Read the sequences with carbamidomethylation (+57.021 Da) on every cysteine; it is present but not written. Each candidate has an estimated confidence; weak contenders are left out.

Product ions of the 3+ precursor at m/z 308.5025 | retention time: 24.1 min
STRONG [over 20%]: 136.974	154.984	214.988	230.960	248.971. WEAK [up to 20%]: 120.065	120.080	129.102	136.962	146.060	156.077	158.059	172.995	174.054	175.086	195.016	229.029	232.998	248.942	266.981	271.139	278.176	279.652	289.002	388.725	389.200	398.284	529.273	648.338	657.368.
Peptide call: KSARDVFT [fairly confident]
PTMs: none; Molecular formula: C40H66N12O13; Calculated monoisotopic mass: 922.4872 Da; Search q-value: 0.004; Source protein: Non-selective voltage-gated ion channel VDAC1 (VDAC1, P21796); Organism: Homo sapiens; Neutral mass: 922.486 Da
Peak annotations: y1 (120.065), F immonium (120.080), b5-NH3++ (271.139), b5++ (279.652), y7-H2O++ (389.200), b6 (657.368)

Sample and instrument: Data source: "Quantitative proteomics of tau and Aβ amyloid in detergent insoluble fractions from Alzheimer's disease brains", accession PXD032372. Sample organism: Homo sapiens. Cleaved with Lys-N. Acquisition details: instrument Orbitrap Eclipse, fragmentation HCD.